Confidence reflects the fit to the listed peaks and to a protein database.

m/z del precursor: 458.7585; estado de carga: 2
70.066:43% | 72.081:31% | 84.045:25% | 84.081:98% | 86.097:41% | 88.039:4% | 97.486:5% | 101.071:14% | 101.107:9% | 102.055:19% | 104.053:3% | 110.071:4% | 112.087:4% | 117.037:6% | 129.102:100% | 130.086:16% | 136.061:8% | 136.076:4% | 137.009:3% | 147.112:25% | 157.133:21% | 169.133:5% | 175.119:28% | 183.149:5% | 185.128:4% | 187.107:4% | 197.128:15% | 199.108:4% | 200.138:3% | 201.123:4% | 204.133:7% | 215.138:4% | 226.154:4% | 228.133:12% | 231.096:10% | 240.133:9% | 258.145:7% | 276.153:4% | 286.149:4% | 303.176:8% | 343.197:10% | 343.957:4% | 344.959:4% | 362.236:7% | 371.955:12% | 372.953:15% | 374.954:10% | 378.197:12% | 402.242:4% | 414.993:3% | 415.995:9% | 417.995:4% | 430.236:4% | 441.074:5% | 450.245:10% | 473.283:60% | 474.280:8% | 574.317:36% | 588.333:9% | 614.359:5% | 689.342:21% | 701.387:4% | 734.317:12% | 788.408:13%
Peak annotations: y1 at 147.11, y2 at 204.13, y4 at 378.20, y6 at 574.32, y7 at 689.34, y8 at 788.41, b3 at 343.20, y1-H2O at 129.10, y1-NH3 at 130.09, y2-NH3 at 187.11, a1 at 101.11, precursor-NH3^2 at 450.25, imm. P at 70.07, imm. V at 72.08, imm. K-NH3 at 84.08, imm. D at 88.04
Top candidate: KVDPVSSGK 0.99
Elemental formula: C39H69N11O14
Matched intensity: 48%
Backbone bonds with an ion: 6 of 8
Protein match: G protein-regulated inducer of neurite outgrowth 1 (GPRIN1, H9FPJ5)
Location: 407-415
Measured neutral mass: 915.502 Da
Order taken from the database: P4-V5

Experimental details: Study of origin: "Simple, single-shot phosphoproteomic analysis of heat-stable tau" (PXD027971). The study's record names Macaca mulatta and Rattus norvegicus. The sample: material: dorsolateral prefrontal cortex; time: 28.6 years of age; age group: aged; extract: heat-stable fraction, total lysate (unenriched). The digest was prepared with trypsin. Spectra from Q Exactive.